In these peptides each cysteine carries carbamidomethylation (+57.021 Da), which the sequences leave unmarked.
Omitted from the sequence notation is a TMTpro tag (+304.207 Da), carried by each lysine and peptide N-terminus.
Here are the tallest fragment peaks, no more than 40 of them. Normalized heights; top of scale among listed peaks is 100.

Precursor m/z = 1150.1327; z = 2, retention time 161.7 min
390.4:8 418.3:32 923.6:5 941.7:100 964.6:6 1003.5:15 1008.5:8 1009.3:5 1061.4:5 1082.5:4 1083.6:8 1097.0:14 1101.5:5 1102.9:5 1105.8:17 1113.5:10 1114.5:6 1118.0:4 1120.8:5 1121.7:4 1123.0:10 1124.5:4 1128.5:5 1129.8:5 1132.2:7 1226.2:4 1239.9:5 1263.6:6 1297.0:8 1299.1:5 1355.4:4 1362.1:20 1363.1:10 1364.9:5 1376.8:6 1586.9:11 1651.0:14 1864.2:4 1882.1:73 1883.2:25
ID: LPPTPLLLFPEEEATN(+0.98)GR
Confidence: tentative
Measured neutral mass: 2298.251 Da
Fragment ions: 941.7: y17++; 1882.1: y17+; 418.3: b1+; 1883.2: y17+ 13C; 1003.5: y9+; 1586.9: y14+; 1297.0: b9+; 390.4: a1+; 1263.6: y11+; 1376.8: y12+; 923.6: b6+

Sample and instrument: Species: Homo sapiens. Sample details: strain: Ramos; material: cells. Digest: trypsin. Peptides were fragmented with CID. Fragment tolerance: 0.5 m/z.